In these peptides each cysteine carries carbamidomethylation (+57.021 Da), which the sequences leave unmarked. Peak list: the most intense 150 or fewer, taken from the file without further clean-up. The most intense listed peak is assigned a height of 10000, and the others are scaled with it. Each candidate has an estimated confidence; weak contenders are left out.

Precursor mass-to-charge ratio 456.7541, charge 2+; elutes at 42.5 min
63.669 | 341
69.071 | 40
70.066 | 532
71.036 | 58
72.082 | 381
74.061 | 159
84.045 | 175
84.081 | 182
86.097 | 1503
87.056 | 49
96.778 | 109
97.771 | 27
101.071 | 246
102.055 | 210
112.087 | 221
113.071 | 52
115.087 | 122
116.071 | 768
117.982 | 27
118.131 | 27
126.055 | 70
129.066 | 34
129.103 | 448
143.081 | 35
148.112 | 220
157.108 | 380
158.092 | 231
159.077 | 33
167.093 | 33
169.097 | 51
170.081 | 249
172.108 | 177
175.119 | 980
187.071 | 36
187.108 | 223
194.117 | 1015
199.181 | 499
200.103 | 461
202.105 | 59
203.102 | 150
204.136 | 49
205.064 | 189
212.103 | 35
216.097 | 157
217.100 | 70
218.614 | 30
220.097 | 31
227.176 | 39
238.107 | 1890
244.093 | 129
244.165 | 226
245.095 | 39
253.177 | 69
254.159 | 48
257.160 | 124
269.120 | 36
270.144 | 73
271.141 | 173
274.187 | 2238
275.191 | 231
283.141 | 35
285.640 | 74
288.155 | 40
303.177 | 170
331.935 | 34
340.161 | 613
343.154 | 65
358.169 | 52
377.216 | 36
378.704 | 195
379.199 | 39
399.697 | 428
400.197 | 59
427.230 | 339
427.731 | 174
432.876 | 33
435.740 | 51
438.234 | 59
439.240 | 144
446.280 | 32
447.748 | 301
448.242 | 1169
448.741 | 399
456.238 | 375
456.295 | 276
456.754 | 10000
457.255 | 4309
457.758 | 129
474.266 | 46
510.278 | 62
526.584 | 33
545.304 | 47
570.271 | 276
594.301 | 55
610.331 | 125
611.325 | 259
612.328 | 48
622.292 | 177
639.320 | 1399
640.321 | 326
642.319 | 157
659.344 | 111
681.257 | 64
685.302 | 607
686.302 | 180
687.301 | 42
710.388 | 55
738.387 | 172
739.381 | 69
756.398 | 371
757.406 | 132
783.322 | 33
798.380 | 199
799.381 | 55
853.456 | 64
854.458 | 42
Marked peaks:
| m/z | ion |
|---|---|
| 175.12 | y1+ +R |
| 274.19 | y2+ +V |
| 474.27 | y4+ +AE |
| 545.30 | y5+ +A |
| 659.34 | y6+ +N |
| 756.40 | y7+ +P |
| 378.70 | y7++ |
| 254.16 | b2+ +RP |
| 439.24 | b4+ +NA |
| 510.28 | b5+ +A |
| 639.32 | b6+ +E |
| 738.39 | b7+ +V |
| 157.11 | y1-H2O+ |
| 158.09 | y1-NH3+ |
| 257.16 | y2-NH3+ |
| 642.32 | y6-NH3+ |
| 622.29 | b6-NH3+ |
| 611.33 | a6+ |
| 447.75 | parent-H2O++ |
| 448.24 | parent-NH3++ |
| 456.75 | parent++ |
| 283.14 | PNA internal |
| 70.07 | P immonium |
| 72.08 | V immonium |
| 84.05 | E-H2O immonium |
| 87.06 | N immonium |
| 102.06 | E immonium |
| 112.09 | R-NH3 immonium |
| 275.19 | y2+ M+1 |
| 448.74 | parent-NH3++ M+1 |
| 457.26 | parent++ M+1 |
| 457.76 | parent++ M+2 |
| 612.33 | a6+ M+1 |
| 640.32 | b6+ M+1 |
| 757.41 | y7+ M+1 |
Leading candidate: RPNAAEVR - 0.99
Mods: none | Molecular formula: C37H65N15O12 | Mass error: -0.1 ppm | Share of listed intensity explained: 62% | Bonds covered: 7 of 7 | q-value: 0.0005 | Precursor neutral mass: 911.494 Da | Cleavage: one end was not made by the enzyme

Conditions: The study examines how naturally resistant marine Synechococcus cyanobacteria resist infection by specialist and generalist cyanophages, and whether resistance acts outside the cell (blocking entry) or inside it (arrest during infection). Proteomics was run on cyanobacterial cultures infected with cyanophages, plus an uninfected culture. The sample: organism: Synechococcus; treatment: cyanophage infection. Proteolysis: trypsin. Instrument: Q Exactive, HCD.